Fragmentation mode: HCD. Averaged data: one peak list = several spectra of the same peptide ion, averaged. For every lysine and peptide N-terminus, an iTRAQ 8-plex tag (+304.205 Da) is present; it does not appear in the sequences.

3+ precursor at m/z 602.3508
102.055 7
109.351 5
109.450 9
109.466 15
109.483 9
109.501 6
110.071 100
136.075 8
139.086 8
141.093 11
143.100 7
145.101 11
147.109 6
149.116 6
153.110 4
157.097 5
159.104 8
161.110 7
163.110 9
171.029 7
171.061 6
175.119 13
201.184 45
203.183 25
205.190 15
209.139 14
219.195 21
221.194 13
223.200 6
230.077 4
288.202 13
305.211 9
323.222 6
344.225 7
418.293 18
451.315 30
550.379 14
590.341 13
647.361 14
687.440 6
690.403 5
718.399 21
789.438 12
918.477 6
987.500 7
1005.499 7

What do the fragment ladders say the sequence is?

The precursor has m/z 602.3508 and charge 3+, which gives a neutral mass of 1804.031 Da.

y-ion series, C-terminus onward, starting at 19.018 (water plus a proton):
y1 451.315: +432.297 = K(+304.21)
y2 550.379: +99.064 = V
y3 687.440: +137.061 = H
Interval from the last y ion to the full peptide (MH+): 1117.60 = a gap, not read here

The b series goes from the N-terminus, and its starting value is a proton (1.007):
b1 418.293: +417.286 = L/I with the terminal +304.21
b3 590.341: +172.048 = a gap, perhaps D + G
b4 647.361: +57.020 = G
b5 718.399: +71.038 = A
b6 789.438: +71.039 = A
b7 918.477: +129.039 = E
b8 1005.499: +87.022 = S

From b 1005.499, y 687.440 and the neutral mass: 113.11 = L/I

From these steps alone: L{172.048}GAAESLHVK. L stands for leucine or isoleucine, which have the same mass.

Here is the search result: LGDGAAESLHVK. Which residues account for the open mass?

GD accounts for the 172.048 gap (calc. 172.048).
The peptide's calculated mass is 1804.030 Da.

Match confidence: confident
Annotated peaks:
immonium E: 102.055
immonium H: 110.071
internal-GDG: 230.077
cleaved tag: 305.211
y3 2+: 344.225
b1: 418.293
y1: 451.315
y2: 550.379
b3: 590.341
b4: 647.361
y3: 687.440
a5: 690.403
b5: 718.399
b6: 789.438
b7: 918.477
b8-H2O: 987.500
b8: 1005.499